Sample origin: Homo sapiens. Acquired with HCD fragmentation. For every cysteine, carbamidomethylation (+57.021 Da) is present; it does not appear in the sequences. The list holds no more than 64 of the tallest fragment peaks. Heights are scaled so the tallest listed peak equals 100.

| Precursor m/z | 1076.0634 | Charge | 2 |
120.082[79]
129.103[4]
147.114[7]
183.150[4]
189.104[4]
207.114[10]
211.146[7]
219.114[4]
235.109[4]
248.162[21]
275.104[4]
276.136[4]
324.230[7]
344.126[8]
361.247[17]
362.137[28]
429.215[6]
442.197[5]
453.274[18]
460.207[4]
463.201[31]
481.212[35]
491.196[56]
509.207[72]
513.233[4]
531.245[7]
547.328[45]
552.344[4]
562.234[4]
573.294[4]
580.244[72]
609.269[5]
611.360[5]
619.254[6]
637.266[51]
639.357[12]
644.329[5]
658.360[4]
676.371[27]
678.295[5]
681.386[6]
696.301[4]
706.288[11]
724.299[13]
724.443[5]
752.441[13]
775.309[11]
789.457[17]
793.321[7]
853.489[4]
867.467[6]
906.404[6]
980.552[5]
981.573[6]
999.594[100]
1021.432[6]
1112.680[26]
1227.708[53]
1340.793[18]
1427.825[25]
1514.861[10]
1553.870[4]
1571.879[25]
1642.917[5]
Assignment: [Gln->pyro-Glu]-QYSFAGSSIDLPLLEWLTK
Assignment confidence: high
Lower-ranked matches: none
Mods: cyclisation to pyroglutamate on the N-terminus; Precursor mass error: +8.7 ppm; Explained intensity: 89%; From protein: Guanine deaminase (GDA, Q9Y2T3); Residues: 87-105; Order not fixed by the main ion series: Q1-Y2, P12-L13
Marked peaks:
147.114,y1
248.162,y2
361.247,y3
547.328,y4
676.371,y5
789.457,y6
999.594,y8
1112.680,y9
1227.708,y10
1340.793,y11
1427.825,y12
1514.861,y13
1571.879,y14
1642.917,y15
275.104,b2
362.137,b3
509.207,b4
580.244,b5
637.266,b6
724.299,b7
129.103,y1-H2O
658.360,y5-H2O
1553.870,y14-H2O
344.126,b3-H2O
491.196,b4-H2O
562.234,b5-H2O
619.254,b6-H2O
706.288,b7-H2O
793.321,b8-H2O
906.404,b9-H2O
1021.432,b10-H2O
481.212,a4
609.269,a6
696.301,a7
183.150,int(LP-CO)
207.114,int(SF-CO)
211.146,int(LP)
219.114,int(FA)
235.109,int(SF)
276.136,int(FAG)
324.230,int(LPL)
429.215,int(LEW)
453.274,int(PLLE)
639.357,int(PLLEW)
752.441,int(PLLEWL)
120.082,imm. F